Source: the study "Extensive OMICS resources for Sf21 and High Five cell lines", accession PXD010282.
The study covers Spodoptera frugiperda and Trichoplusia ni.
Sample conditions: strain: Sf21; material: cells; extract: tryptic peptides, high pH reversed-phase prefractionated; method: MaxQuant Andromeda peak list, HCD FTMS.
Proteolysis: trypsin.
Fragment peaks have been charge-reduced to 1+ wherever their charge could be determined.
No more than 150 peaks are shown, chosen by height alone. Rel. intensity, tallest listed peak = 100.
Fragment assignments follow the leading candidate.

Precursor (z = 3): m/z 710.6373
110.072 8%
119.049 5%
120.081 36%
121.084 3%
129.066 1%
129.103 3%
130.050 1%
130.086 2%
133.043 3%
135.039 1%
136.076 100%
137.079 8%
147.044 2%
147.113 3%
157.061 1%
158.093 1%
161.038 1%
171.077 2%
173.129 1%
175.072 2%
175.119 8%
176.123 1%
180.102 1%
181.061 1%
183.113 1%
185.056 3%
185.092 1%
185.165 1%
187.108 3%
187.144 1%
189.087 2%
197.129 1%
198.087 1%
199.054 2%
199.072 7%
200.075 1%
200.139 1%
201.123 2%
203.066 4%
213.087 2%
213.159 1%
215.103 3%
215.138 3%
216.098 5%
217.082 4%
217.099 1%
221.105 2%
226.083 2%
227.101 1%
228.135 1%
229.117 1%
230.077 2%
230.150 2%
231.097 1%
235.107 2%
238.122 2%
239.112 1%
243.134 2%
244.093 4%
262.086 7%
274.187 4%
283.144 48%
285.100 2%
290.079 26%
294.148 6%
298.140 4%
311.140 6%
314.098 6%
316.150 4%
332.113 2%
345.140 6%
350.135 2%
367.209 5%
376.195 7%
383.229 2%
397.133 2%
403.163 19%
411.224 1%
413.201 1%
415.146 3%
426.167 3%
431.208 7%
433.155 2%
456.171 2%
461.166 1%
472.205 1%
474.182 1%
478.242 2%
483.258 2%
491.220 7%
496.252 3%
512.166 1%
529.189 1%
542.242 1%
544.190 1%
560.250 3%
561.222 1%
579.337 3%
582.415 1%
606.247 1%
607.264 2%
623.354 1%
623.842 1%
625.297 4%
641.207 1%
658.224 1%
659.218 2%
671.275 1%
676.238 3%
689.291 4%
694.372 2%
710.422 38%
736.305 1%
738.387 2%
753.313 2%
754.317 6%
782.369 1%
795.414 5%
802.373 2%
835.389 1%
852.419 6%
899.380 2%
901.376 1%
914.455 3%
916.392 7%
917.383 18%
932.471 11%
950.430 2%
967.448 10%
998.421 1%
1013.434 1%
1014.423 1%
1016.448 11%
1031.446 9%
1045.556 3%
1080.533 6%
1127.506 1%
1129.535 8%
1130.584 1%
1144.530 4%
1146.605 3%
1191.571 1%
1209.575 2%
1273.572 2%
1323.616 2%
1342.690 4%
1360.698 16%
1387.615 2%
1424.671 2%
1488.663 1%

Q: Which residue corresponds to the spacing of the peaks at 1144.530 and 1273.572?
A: Observed difference: 129.042. Matching residue: glutamate (E). Residue mass: 129.043.

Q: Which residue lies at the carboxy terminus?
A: Residue: lysine (K).

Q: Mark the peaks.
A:
  147.113 y1+ +K
  294.148 y2+ +M[Oxidation]
  431.208 y3+ +H
  560.250 y4+ +E
  689.291 y5+ +E
  802.373 y6+ +L
  1031.446 y8+ +DN
  1144.530 y9+ +I
  1273.572 y10+ +E
  1387.615 y11+ +N
  1488.663 y12+ +T
  607.264 y15+++ +DSE
  311.140 b2+ +YF
  426.167 b3+ +D
  129.103 y1-H2O+
  130.086 y1-NH3+
  230.150 y2-CH4SO+
  367.209 y3-CH4SO+
  413.201 y3-H2O+
  496.252 y4-CH4SO+
  542.242 y4-H2O+
  625.297 y5-CH4SO+
  671.275 y5-H2O+
  738.387 y6-CH4SO+
  852.419 y7-CH4SO+
  967.448 y8-CH4SO+
  1013.434 y8-H2O+
  1014.423 y8-NH3+
  1080.533 y9-CH4SO+
  1127.506 y9-NH3+
  1209.575 y10-CH4SO+
  1323.616 y11-CH4SO+
  1424.671 y12-CH4SO+
  901.376 y15-H2O++
  283.144 a2+
  175.072 DS-CO internal
  185.056 DS-H2O internal
  189.087 SE-CO internal
  198.087 TN-H2O internal
  199.072 SE-H2O internal
  200.139 NL-CO internal
  201.123 ID-CO internal
  203.066 DS internal
  213.087 ET-H2O internal
  215.138 EI-CO internal
  216.098 TN internal
  217.082 SE internal
  226.083 NE-H2O internal
  228.135 NL internal
  229.117 ID internal
  230.077 DN internal
  231.097 ET internal
  243.134 EI internal
  244.093 NE internal
  285.100 HM[Oxidation] internal
  314.098 DSE-H2O internal
  332.113 DSE internal
  345.140 ETN internal
  350.135 FDS internal
  433.155 DSET internal
  472.205 NEID internal
  474.182 ETNE internal
  110.072 immonium H
  120.081 immonium F
  136.076 immonium Y
  121.084 immonium F iso1
  137.079 immonium Y iso1
  200.075 SE-H2O internal iso1
  217.099 TN internal iso1

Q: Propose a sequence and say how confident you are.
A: YFDSETNEIDNLEEHM[Oxidation]K
Reliability: 99%
Not ruled out: -